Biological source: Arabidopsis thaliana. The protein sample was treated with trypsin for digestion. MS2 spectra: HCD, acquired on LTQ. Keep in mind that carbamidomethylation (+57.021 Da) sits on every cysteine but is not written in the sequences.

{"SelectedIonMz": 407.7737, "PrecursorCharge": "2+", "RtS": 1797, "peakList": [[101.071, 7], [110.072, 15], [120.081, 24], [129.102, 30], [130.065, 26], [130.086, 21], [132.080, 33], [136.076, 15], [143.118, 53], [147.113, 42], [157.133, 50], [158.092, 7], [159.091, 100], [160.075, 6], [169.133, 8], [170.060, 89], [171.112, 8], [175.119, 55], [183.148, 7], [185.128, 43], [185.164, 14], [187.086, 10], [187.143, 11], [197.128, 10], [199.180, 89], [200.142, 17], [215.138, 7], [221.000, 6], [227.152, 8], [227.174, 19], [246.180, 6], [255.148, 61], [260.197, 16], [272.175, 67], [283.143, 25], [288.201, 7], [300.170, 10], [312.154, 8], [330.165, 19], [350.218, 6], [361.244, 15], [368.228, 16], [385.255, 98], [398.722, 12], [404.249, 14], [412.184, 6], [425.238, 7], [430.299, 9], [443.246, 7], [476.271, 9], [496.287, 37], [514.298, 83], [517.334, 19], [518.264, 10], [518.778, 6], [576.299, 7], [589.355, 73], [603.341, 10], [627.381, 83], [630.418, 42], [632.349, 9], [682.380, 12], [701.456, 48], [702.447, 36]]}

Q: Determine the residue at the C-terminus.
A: Lysine, i.e. K.

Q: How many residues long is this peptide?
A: Residues: 8.

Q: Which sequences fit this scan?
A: IALLGTVK (prob. 99%)

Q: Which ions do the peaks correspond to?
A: a2 (157.133) | y7 (701.456) | b2 (185.128) | y1 (147.113) | y6 (630.418) | y1-H2O (129.102) | y1-NH3 (130.086) | y5 (517.334) | y4 (404.249) | y2 (246.180)

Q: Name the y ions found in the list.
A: y1, y2, y4, y5, y6 and y7.

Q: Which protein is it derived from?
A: Polygalacturonase (AN1_LOCUS25050, A0A654GA14), residues 80 to 87 (not unique: other genes encoding it, 4).

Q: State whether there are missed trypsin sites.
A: No missed sites.